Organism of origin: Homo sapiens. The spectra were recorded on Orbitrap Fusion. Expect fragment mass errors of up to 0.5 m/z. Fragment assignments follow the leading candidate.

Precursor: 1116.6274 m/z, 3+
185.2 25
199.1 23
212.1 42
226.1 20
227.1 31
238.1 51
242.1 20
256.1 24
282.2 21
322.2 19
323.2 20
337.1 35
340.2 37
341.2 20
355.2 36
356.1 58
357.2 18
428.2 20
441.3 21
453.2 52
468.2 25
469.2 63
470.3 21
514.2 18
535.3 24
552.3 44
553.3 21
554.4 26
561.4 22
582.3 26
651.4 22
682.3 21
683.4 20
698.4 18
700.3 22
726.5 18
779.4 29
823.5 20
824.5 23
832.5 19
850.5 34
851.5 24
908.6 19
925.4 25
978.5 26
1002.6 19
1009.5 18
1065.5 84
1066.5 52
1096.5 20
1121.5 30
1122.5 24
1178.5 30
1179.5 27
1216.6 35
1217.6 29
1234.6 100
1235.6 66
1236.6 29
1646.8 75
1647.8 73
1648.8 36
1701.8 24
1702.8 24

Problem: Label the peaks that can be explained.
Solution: 212.1 [y2 +GK[Label:13C(6)15N(2)]]; 340.2 [y3 +Q]; 453.2 [y4 +L]; 227.1 [y4++]; 552.3 [y5 +V]; 651.4 [y6 +V]; 779.4 [y7 +Q]; 850.5 [y8 +A]; 978.5 [y9 +Q]; 1065.5 [y10 +S]; 1178.5 [y11 +I]; 1646.8 [y15]; 1009.5 [y19++]; 428.2 [b5]; 700.3 [b8 +GSQ]; 925.4 [b10 +PQ]; 1121.5 [b12 +PV]; 561.4 [b12++]; 1234.6 [b13 +I]; 1701.8 [b18]; 323.2 [y3-NH3]; 535.3 [y5-NH3]; 832.5 [y8-H2O]; 682.3 [b8-H2O]; 1216.6 [b13-H2O]; 553.3 [y5 isotope]; 1066.5 [y10 isotope]; 1122.5 [b12 isotope]; 1179.5 [y11 isotope]; 1235.6 [b13 isotope]; 1647.8 [y15 isotope]; 1702.8 [b18 isotope]

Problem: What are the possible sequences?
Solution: GSGLLGSQPQPVIPASVIPEELISQAQVVLQGK[Label:13C(6)15N(2)]
Estimated confidence: 99%

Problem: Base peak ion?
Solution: m/z 1234.6 is assigned as b13, that is, the first 13 residues (GSGLLGSQPQPVI), charge 1+.

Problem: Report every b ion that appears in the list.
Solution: b5, b8, b10, b12, b13 and b18.

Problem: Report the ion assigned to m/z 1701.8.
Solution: What appears at m/z 1701.8 is b18, namely the first 18 residues (GSGLLGSQPQPVIPASVI), charge 1+.